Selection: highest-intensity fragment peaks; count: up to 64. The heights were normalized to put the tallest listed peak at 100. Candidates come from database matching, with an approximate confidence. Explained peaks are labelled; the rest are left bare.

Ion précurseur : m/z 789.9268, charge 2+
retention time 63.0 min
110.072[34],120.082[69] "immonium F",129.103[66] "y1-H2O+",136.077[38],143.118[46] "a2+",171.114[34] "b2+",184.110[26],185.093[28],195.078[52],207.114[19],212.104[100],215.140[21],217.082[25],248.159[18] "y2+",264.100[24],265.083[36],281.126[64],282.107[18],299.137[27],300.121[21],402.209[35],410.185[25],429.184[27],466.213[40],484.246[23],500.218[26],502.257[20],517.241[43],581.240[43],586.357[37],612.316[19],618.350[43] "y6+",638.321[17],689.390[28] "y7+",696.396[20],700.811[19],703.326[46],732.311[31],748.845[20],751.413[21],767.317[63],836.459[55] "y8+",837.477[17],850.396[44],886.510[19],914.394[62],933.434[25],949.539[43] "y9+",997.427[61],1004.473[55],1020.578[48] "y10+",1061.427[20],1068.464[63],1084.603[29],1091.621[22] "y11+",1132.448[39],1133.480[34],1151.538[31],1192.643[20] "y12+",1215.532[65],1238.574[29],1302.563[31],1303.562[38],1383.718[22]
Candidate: GISETAAIFAGVDVTK - firm
Error: +5.7 ppm; Cleavages seen: 9 of 15; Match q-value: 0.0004; From protein: Succinate dehydrogenase [ubiquinone] flavoprotein subunit, mitochondrial (SDH1, Q00711); Protein positions: 373-388; Taxon: Saccharomyces cerevisiae; Cleavage: one end was not made by the enzyme; Order not fixed by the main ion series: G1-I2, S3-E4, G11-V14, T15-K16

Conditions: The biological material was derived from Saccharomyces cerevisiae. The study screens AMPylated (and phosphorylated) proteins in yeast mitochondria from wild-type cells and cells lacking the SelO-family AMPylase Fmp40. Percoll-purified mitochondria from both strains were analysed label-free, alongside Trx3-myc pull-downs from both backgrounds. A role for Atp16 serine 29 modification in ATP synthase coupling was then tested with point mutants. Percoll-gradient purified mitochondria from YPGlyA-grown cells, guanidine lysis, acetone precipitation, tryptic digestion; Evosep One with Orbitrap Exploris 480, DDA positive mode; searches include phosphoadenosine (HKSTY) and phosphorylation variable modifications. Conditions of this sample: material: mitochondria; genotype: fmp40 deletion; method: Orbitrap Exploris 480, DDA positive mode. Proteolysis: trypsin. MS/MS fragmentation: HCD.